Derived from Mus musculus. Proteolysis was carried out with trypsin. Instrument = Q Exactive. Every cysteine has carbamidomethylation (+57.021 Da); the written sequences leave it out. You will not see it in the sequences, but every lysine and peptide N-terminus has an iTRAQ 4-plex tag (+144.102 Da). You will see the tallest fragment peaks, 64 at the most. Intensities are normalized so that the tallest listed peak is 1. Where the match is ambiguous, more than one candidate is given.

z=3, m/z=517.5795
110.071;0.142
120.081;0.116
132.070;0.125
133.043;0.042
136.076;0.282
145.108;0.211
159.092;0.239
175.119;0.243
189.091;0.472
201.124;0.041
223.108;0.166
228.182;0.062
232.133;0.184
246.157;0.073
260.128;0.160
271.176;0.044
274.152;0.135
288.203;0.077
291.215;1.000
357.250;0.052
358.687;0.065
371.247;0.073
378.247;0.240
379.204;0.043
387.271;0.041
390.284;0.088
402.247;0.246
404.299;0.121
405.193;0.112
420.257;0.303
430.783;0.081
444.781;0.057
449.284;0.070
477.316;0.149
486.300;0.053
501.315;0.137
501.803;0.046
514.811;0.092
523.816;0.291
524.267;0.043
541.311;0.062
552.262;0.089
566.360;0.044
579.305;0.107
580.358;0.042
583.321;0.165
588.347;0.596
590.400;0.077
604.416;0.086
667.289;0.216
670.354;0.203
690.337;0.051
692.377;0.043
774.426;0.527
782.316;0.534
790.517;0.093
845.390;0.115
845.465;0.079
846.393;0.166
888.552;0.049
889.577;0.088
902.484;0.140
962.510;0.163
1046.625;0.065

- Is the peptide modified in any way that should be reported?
  Negative.

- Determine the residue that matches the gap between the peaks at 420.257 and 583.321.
  Gap: 163.064 | Match: tyrosine (Y) | Residue mass: 163.063

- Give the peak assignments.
  - 291.215: y1
- 420.257: y2
- 583.321: y3
- 670.354: y4
- 274.152: b1
- 405.193: b2
- 552.262: b3
- 667.289: b4
- 782.316: b5
- 402.247: y2-H2O
- 246.157: a1
- 524.267: a3
- 120.081: imm. F
- 136.076: imm. Y
- 145.108: whole tag

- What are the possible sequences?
  EMFDDVSYEK
How sure: 99%

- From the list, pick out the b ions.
  b1, b2, b3, b4 and b5.

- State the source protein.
  Endoplasmic reticulum aminopeptidase 1 (Erap1, Q9EQH2), residues 420 to 429 (other genes whose proteins hold it: 1).